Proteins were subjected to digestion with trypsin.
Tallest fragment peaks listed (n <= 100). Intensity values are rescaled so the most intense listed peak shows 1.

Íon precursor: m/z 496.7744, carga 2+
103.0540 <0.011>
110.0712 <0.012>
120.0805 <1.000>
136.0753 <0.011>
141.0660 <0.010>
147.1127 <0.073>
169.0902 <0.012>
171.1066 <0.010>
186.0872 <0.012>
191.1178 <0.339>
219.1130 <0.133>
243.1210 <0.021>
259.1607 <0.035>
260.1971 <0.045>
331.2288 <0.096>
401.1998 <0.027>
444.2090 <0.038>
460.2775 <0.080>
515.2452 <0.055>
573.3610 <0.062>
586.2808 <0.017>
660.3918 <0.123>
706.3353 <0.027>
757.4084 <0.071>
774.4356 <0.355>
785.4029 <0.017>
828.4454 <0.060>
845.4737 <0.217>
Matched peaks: imm. F = 120.0805, y1 = 147.1127, int. AN = 186.0872, a2 = 191.1178, b2 = 219.1130, y2 = 260.1971, int. NSLE = 444.2090, y4 = 460.2775, y5 = 573.3610, y6 = 660.3918, y7-NH3 = 757.4084, y7 = 774.4356, y8-NH3 = 828.4454, y8 = 845.4737
Ranking:
#1 FANSLEALK (secure)
Elemental formula: C45H73N11O14; Monoisotopic mass: 991.5338 Da; Precursor error: +0.4 ppm; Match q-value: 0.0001; Precursor neutral mass: 991.534 Da; Residues the ladder does not order: E6-A7